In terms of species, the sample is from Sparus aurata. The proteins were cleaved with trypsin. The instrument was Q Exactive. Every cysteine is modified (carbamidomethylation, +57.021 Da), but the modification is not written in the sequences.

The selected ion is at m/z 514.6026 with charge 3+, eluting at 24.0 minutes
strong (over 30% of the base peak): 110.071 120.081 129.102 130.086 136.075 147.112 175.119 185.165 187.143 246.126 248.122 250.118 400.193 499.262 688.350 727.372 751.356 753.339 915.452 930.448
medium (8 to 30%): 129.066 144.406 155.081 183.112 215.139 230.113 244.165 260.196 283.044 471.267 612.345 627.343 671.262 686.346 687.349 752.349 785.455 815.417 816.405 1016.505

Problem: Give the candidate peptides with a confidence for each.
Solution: RGGEVLDSTHTEIK 99%

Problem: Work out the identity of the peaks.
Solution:
* 147.11 = y(1)
* 260.20 = y(2)
* 627.34 = y(5)
* 815.42 = y(7)
* 930.45 = y(8)
* 400.19 = b(4)
* 499.26 = b(5)
* 612.35 = b(6)
* 727.37 = b(7)
* 915.45 = b(9)
* 129.10 = y(1)-H2O
* 130.09 = y(1)-NH3
* 471.27 = a(5)
* 110.07 = H immonium

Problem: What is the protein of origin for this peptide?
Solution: ATP-dependent clpX-like chaperone, mitochondrial (CLPX, A0A671V6I4), residues 283 to 296.

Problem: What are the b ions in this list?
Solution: b4, b5, b6, b7 and b9.